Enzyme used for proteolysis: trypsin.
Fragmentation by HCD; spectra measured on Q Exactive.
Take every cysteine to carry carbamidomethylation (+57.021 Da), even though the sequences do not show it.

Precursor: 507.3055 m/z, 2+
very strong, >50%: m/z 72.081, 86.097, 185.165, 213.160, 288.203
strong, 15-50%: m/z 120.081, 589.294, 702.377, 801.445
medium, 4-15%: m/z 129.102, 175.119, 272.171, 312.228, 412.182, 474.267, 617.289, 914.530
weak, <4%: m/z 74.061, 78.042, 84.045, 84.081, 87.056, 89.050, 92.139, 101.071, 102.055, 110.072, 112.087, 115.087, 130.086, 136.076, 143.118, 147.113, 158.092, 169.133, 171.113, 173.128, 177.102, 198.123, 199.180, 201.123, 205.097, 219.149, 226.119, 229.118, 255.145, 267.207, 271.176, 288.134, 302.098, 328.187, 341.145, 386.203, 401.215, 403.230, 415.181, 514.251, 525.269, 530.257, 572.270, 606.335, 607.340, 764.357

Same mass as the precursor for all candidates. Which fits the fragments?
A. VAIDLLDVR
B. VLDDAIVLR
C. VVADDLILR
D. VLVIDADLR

The answer is D. b and y ions that find a matching peak: 3 for A, 7 for B, 3 for C and 10 for D.

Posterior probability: 99%
Peak identities: 72.081 (imm(V)), 86.097 (imm(L/I)), 112.087 (imm(R-NH3)), 158.092 (y1-NH3), 175.119 (y1), 185.165 (a2), 201.123 (internal ID-CO), 213.160 (b2), 229.118 (internal ID), 271.176 (y2-NH3), 288.203 (y2), 302.098 (internal DAD), 312.228 (b3), 328.187 (internal VID), 386.203 (y3-NH3), 403.230 (y3), 415.181 (internal IDAD), 474.267 (y4), 572.270 (y5-NH3), 589.294 (y5), 702.377 (y6), 801.445 (y7), 914.530 (y8)